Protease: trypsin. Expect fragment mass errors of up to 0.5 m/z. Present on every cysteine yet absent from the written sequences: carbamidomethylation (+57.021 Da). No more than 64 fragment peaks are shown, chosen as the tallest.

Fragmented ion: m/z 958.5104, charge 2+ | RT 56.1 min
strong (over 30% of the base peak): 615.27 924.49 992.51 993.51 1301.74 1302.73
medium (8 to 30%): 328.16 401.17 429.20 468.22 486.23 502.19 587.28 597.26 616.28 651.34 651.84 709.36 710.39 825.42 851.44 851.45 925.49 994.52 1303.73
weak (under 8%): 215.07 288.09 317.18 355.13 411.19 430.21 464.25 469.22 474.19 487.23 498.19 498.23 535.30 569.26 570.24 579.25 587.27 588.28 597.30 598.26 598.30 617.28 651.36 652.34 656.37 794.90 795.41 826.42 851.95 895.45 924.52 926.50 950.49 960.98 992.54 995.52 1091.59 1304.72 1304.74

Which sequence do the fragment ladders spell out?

The precursor is at m/z 958.5104, its charge is 2+, and its neutral mass is 1915.006 Da.

y series, C-terminal residue first, counted from water plus a proton (19.018):
y(n) 317.18: +298.16 = an unread stretch
y(n) 464.25: +147.07 = F
y(n) 535.30: +71.05 = A
y(n) 709.36: +174.06 = a mass that would fit S + S
y(n) 895.45: +186.09 = W
y(n) 992.51: +97.06 = P
y(n) 1091.59: +99.08 = V
y(n) 1301.74: +210.15 = possibly L/I + P
Delta mass, final y ion to intact peptide (MH+): 614.27 = an unread stretch

Stepping through the b ions from the N-terminus, beginning from a proton (1.007):
b2 215.07: +214.06 = possibly D + V, or L/I + T
b3 328.16: +113.09 = L/I
b4 429.20: +101.04 = T
b5 486.23: +57.03 = G
b6 615.27: +129.04 = E
b8 825.42: +210.15 = possibly L/I + P
b9 924.49: +99.07 = V

That gives {214.06}LTGE{210.15}VPW{174.06}AF{298.16}; these steps do not settle the rest. L is written for L/I.

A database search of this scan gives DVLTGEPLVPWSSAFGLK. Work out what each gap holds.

214.06: DV, 214.095 by calculation
210.15: PL, 210.137 by calculation
174.06: SS, 174.064 by calculation
298.16: GLK, 298.200 by calculation
Whole peptide: calculated 1915.009 Da, measured 1915.006.

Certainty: confident, 99%
Fragment ions: 317.18 (y3), 464.25 (y4), 535.30 (y5), 709.36 (y7), 895.45 (y8), 992.51 (y9), 1091.59 (y10), 1301.74 (y12), 651.34 (y12^2), 794.90 (y15^2), 851.45 (y16^2), 215.07 (b2), 328.16 (b3), 429.20 (b4), 486.23 (b5), 615.27 (b6), 825.42 (b8), 924.49 (b9), 411.19 (b4-18), 468.22 (b5-18), 597.26 (b6-18), 401.17 (a4), 587.28 (a6), 430.21 (b4 13C), 487.23 (b5 13C), 616.28 (b6 13C), 826.42 (b8 13C), 1302.73 (y12 13C)